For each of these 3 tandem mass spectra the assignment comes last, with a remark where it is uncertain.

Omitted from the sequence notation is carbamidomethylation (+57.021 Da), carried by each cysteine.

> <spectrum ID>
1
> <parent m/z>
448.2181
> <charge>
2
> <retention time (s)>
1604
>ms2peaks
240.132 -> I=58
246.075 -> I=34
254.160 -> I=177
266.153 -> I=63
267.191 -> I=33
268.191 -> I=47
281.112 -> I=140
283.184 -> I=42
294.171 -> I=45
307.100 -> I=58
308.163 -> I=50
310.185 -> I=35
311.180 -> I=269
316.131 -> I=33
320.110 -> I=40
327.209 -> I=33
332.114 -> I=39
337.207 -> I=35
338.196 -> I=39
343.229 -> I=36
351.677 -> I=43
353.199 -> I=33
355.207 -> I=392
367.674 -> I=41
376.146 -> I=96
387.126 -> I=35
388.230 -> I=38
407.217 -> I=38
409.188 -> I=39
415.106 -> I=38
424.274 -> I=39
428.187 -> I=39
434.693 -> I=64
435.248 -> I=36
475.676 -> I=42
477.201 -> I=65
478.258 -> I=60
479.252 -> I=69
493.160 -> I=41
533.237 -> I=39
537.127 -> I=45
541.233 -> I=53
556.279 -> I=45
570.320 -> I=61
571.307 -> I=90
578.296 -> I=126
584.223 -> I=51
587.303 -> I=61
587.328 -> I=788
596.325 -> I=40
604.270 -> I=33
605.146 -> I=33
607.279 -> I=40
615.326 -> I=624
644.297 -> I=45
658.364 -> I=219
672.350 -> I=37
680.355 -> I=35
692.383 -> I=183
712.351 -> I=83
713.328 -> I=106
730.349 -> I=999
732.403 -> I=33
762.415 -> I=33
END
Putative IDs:
1. RPTPYDF, 50%
Peak annotations:
mz,ion
730.349,b6+
587.328,a5+
615.326,b5+
355.207,b3+
254.160,b2+
281.112,y2+
713.328,b6-NH3+
376.146,int(PYD)
541.233,y4+
308.163,b5++
327.209,a3+

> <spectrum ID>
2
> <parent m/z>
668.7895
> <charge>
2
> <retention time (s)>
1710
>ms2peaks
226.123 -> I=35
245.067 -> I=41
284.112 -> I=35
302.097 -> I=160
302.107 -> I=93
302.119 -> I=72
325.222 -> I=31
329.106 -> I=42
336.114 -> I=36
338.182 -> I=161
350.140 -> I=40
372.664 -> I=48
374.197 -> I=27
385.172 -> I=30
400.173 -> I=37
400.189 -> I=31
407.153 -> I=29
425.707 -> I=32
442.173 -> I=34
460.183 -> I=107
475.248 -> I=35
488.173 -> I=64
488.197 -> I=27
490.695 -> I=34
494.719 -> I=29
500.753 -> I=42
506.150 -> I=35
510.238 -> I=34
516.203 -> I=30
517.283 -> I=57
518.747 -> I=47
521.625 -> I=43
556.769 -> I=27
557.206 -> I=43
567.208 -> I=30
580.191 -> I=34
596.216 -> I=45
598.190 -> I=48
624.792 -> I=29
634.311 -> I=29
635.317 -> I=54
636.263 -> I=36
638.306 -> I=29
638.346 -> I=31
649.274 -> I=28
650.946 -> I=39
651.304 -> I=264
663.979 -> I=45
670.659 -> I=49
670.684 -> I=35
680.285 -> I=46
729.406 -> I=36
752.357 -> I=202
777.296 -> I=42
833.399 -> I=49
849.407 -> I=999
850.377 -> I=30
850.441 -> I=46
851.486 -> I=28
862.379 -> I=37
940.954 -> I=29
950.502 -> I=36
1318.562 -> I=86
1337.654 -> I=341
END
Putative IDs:
1. GEDWPTPTDYR, 99%
Peak annotations:
mz,ion
849.407,y7+
651.304,y5+
752.357,y6+
338.182,y2+
302.097,b3+
460.183,a4+
488.173,b4+

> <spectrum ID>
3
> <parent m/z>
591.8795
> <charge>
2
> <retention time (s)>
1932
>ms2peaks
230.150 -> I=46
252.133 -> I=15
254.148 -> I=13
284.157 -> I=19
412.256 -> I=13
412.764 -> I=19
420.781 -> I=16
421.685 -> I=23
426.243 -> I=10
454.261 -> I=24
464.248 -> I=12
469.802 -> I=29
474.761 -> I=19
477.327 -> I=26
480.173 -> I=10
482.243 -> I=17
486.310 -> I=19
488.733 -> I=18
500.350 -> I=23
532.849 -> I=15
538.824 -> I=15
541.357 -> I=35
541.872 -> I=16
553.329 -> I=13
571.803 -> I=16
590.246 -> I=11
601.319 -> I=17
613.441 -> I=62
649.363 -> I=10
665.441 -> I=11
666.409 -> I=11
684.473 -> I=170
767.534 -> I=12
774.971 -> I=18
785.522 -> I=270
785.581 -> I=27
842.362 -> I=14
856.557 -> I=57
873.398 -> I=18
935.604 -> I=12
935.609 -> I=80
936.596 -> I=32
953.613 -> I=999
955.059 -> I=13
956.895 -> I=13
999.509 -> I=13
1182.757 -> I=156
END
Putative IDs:
1. TKPATALVILR, 99%
Peak annotations:
mz,ion
953.613,y9+
785.522,y7+
684.473,y6+
1182.757,prec+
613.441,y5+
856.557,y8+
230.150,b2+
541.357,y10++
936.596,y9-NH3+
454.261,int(PATAL)
500.350,y4+
532.849,y10-NH3++
553.329,int(PATALV)
935.604,y9-H2O+

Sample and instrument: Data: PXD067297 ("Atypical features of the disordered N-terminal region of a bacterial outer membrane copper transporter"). Source species: Caulobacter vibrioides NA1000. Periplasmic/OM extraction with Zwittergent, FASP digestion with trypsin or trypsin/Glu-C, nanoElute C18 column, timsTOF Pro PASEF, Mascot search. Sample details: strain: NA1000; medium: PYE. Cleavage enzyme: trypsin. The mass spectrometer was timsTOF Pro.